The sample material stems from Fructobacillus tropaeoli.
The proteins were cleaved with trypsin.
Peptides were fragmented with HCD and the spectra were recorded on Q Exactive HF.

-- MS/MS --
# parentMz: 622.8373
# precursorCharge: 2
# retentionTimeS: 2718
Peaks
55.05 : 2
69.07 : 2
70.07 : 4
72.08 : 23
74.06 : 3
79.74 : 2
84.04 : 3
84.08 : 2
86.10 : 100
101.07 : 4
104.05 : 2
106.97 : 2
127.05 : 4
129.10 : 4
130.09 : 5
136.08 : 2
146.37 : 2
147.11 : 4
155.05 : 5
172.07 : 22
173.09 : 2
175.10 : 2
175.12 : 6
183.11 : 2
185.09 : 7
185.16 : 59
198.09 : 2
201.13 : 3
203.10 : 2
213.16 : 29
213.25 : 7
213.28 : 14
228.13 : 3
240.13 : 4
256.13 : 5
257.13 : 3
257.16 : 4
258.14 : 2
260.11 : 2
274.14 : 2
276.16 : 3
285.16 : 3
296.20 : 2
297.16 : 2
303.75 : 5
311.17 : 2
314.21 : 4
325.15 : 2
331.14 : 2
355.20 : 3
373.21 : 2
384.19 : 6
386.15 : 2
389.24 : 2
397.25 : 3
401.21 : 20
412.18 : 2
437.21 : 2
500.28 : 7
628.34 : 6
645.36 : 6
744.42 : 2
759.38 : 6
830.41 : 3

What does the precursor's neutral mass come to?
Computed: 1243.660 Da. Method: (m/z − 1.00728) × 2.

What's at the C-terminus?
R, arginine.

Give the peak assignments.
175.12: y1+ +R; 401.21: y3+ +PE; 500.28: y4+ +V; 628.34: y5+ +Q; 759.38: y6+ +M; 830.41: y7+ +A; 213.16: b2+ +IV; 314.21: b3+ +T; 384.19: y3-NH3+; 296.20: b3-H2O+; 397.25: b4-H2O+; 185.16: a2+; 173.09: internal TA; 185.09: internal TT-H2O; 203.10: internal TT; 228.13: internal QV; 256.13: internal TTA-H2O; 260.11: internal MQ; 274.14: internal TTA; 331.14: internal AMQ; 373.21: internal VTTA; 70.07: immonium P; 72.08: immonium V; 74.06: immonium T; 84.04: immonium E-H2O; 86.10: immonium L/I; 101.07: immonium Q; 104.05: immonium M

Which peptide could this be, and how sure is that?
IVTTAMQVPER, 0.99

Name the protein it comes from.
Beta-ketoacyl-[acyl-carrier-protein] synthase III (fabH1, A0A3F3H3G2), residues 6 to 16; number of other genes with the same peptide: 1.

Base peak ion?
Peak m/z 86.10 -> immonium L/I: the immonium ion of leucine or isoleucine.

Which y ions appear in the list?
y1, y3, y4, y5, y6 and y7.

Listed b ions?
b2 and b3.